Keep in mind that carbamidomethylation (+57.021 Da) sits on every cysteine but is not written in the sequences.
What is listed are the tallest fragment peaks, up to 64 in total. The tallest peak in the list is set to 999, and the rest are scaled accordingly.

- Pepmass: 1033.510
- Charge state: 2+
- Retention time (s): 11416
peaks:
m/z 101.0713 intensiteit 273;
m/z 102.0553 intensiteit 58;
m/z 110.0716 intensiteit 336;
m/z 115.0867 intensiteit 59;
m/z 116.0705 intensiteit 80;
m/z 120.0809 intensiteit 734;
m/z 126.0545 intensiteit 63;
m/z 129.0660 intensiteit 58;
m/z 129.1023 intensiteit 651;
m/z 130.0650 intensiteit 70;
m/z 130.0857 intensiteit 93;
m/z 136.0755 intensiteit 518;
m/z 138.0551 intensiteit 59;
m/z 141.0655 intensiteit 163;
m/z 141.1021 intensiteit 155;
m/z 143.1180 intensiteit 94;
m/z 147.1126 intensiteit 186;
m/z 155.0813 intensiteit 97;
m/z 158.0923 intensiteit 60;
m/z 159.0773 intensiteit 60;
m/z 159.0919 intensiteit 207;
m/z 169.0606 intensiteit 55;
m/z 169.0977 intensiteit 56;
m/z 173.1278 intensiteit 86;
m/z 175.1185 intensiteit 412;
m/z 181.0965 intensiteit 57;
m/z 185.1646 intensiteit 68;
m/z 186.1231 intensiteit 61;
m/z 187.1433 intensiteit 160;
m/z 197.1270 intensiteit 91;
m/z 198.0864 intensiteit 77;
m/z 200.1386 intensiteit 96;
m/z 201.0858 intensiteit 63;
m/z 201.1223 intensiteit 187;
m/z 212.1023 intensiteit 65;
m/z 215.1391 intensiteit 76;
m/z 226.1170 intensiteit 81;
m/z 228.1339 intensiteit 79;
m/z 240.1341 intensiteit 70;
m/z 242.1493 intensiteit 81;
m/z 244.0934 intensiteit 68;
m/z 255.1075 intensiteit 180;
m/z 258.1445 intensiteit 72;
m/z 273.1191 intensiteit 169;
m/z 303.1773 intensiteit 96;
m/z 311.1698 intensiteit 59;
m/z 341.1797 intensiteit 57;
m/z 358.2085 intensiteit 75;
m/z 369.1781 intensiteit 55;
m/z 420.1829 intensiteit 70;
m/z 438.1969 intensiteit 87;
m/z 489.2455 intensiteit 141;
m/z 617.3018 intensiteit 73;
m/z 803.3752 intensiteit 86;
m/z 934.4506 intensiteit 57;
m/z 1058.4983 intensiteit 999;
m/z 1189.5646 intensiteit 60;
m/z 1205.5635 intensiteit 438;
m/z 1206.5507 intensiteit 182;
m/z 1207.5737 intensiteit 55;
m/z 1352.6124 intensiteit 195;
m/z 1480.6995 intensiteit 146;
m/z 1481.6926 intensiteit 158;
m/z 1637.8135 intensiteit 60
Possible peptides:
1) GTNLSLQFFPASWQGEQR, confident, 99%
Mods: none | Formula: C93H136N26O28 | Calculated mass: 2065.0017 Da | From protein: Core-binding factor subunit beta (CBFB, Q13951) | Observed mass: 2065.005 Da | Order not shown by the fragments: G1-T2, L4-L6, P10-S12, G15-E16
Assigned peaks: 1058.50 y9, 120.08 immonium F, 1205.56 y10, 175.12 y1, 101.07 immonium Q, 159.09 immonium W, 1352.61 y11, 201.12 internal-LS, 255.11 b3-H2O, 273.12 b3, 141.07 b2-H2O, 1481.69 y12 13C, 141.10 internal-PA-CO, 1480.70 y12, 489.25 y4, 200.14 internal-NL-CO, 303.18 y2, 173.13 internal-LS-CO, 803.38 y6, 242.15 internal-LQ, 228.13 internal-NL, 617.30 y5, 159.08 b2, 158.09 y1-NH3, 102.06 immonium E, 169.10 internal-PA, 369.18 b4-NH3

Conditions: The sample was obtained from Homo sapiens. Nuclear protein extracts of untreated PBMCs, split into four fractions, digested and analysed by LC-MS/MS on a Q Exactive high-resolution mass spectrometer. Sample conditions: material: peripheral blood mononuclear cells; treatment: untreated control; extract: nuclear proteins; method: Q Exactive LC-MS/MS. Precursors were fragmented using HCD.